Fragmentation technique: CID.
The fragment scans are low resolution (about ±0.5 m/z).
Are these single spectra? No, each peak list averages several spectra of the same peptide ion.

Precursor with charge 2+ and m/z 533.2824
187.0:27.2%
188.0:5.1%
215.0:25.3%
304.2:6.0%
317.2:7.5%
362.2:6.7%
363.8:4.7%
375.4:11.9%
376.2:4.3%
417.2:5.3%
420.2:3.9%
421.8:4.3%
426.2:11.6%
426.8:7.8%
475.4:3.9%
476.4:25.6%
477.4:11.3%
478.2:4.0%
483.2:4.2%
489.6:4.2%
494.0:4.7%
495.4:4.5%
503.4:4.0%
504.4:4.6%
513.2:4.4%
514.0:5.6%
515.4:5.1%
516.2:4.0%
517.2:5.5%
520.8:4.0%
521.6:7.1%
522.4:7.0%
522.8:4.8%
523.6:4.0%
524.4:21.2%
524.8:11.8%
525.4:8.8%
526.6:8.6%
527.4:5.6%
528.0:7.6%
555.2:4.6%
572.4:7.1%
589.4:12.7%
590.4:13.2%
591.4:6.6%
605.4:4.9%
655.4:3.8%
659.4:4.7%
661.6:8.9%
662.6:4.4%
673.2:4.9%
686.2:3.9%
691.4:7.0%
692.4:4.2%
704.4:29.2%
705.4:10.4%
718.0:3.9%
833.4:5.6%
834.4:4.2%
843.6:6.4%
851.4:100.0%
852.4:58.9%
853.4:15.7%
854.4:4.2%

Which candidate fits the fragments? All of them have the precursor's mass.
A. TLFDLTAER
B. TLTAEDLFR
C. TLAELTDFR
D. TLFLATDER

A, which is TLFDLTAER. In terms of matched b and y ions, the counts are 13 for A, 6 for B, 5 for C and 9 for D.

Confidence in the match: confident, 99%
Explained peaks:
| m/z | ion |
|---|---|
| 215.0 | b2 |
| 304.2 | y2 |
| 362.2 | b3 |
| 375.4 | y3 |
| 376.2 | y3 13C |
| 426.2 | y7(2+) |
| 476.4 | y4 |
| 524.4 | p-H2O(2+) |
| 589.4 | y5 |
| 590.4 | b5 |
| 591.4 | b5 13C |
| 691.4 | b6 |
| 704.4 | y6 |
| 705.4 | y6 13C |
| 833.4 | y7-H2O |
| 851.4 | y7 |
| 852.4 | y7 13C |